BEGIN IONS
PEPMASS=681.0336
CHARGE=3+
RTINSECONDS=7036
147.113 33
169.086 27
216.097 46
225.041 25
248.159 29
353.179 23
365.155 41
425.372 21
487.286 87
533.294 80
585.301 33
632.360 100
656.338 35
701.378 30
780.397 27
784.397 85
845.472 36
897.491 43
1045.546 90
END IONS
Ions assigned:
mz,ion
147.113,y1+
248.159,y2+
533.294,y5+
632.360,y6+
845.472,y8+
1045.546,y10+
216.097,b2+
585.301,b5+
656.338,b6+
784.397,b7+
897.491,b8+
Interpretation: SQQQLAQLVAENVVAVDTK (99%)
PTMs: none
Theoretical neutral mass: 2040.0851 Da
Error: -3.0 ppm
Source protein: Uncharacterized protein (CHLRE_08g372000v5, A0A2K3DH99)
Neutral mass: 2040.079 Da
Residues whose order the peaks leave open: S1-Q2, Q3-L5, A10-E11, N12-V13, A15-D17

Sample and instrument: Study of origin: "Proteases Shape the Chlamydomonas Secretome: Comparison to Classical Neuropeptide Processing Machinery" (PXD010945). This one is from Chlamydomonas reinhardtii. Recorded for this sample: material: soluble secretome of mating gametes; extract: SDS-PAGE gel slice, tryptic digest. The proteins were cleaved with trypsin. The mass spectrometer used for acquisition was Orbitrap Fusion.